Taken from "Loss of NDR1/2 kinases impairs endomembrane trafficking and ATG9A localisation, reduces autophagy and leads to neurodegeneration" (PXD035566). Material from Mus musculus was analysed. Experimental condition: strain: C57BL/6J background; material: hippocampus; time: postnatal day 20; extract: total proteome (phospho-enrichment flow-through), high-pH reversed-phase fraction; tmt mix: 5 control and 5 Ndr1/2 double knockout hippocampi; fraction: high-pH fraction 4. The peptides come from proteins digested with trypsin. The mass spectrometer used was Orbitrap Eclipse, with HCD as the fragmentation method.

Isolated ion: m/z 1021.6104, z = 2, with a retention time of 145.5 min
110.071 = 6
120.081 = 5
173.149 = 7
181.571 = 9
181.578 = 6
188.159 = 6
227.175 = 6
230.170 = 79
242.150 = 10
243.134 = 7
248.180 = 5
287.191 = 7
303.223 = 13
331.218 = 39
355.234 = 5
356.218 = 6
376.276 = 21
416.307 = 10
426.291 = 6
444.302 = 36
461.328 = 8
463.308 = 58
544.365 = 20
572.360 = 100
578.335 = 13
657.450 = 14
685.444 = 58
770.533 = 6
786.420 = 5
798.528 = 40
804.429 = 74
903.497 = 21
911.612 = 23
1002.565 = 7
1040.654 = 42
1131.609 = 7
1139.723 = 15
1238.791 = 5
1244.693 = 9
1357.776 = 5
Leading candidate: (tmt)-TLQIILEVVPEDSK(tmt), high, 99%
Calculated monoisotopic mass: 2041.2077 Da | Error: -0.7 ppm | Matched intensity: 93% | Backbone bonds with an ion: 12 of 13 | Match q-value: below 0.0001 | Protein match: Cystine/glutamate transporter (Slc7a11, Q9WTR6) | Location: 487-500 | Measured neutral mass: 2041.206 Da | Stretches of unproven order: P10-E11
Fragment ions:
  572.360 b3
  230.170 intact tag
  804.429 y5
  685.444 b4
  463.308 y2
  1040.654 b7
  798.528 b5
  331.218 b1
  444.302 b2
  911.612 b6
  903.497 y6
  376.276 y1
  544.365 a3
  1139.723 b8
  657.450 a4
  578.335 y3
  303.223 a1
  416.307 a2
  242.150 internal LQ
  1244.693 y9
  1002.565 y7
  243.134 internal LE
  1131.609 y8
  426.291 b2-H2O
  356.218 internal ILE
  227.175 internal II
  770.533 a5
  1238.791 b9
  1357.776 y10
  355.234 internal LQI
  786.420 y5-H2O